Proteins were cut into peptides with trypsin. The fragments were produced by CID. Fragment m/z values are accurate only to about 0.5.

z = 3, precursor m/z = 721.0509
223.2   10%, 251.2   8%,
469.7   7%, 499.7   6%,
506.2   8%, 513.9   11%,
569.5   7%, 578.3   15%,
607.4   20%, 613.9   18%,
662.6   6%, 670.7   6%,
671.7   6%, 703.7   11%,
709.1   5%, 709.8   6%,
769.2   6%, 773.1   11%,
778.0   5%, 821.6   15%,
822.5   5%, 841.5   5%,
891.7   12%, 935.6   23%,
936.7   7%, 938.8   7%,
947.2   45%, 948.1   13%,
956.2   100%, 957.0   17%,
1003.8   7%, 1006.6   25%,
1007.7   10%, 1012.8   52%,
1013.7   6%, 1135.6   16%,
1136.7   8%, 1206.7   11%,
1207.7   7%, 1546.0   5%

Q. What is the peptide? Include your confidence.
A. HIETK[Label:13C(6)15N(2)]PQLAEANTLTYGTR[Label:13C(6)15N(4)]
Reliability: 99%
Alternative assignments: none in contention

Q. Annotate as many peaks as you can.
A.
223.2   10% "a2", 251.2   8% "b2",
469.7   7% "unassigned", 499.7   6% "unassigned",
506.2   8% "y4", 513.9   11% "b9^2+",
569.5   7% "b10-H2O^2+", 578.3   15% "b10^2+",
607.4   20% "y5", 613.9   18% "b11^2+",
662.6   6% "unassigned", 670.7   6% "unassigned",
671.7   6% "unassigned", 703.7   11% "unassigned",
709.1   5% "unassigned", 709.8   6% "unassigned",
769.2   6% "b14-H2O^2+", 773.1   11% "y14^2+",
778.0   5% "b14^2+", 821.6   15% "y7",
822.5   5% "y7 iso1", 841.5   5% "unassigned",
891.7   12% "y16^2+", 935.6   23% "y8",
936.7   7% "y8 iso1", 938.8   7% "b17^2+",
947.2   45% "y17-H2O^2+", 948.1   13% "unassigned",
956.2   100% "y17^2+", 957.0   17% "unassigned",
1003.8   7% "y18-H2O^2+", 1006.6   25% "y9",
1007.7   10% "y9 iso1", 1012.8   52% "y18^2+",
1013.7   6% "unassigned", 1135.6   16% "y10",
1136.7   8% "y10 iso1", 1206.7   11% "y11",
1207.7   7% "y11 iso1", 1546.0   5% "unassigned"

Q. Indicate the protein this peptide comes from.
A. 6-phosphogluconate dehydrogenase, decarboxylating (NWMN_2201, A0A0H3KID5), residues 124 to 142.

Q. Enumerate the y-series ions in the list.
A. y4, y5, y7, y8, y9, y10, y11, y14, y16, y17 and y18.

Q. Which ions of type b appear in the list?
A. b2, b9, b10, b11, b14 and b17.

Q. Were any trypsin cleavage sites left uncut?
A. None were missed.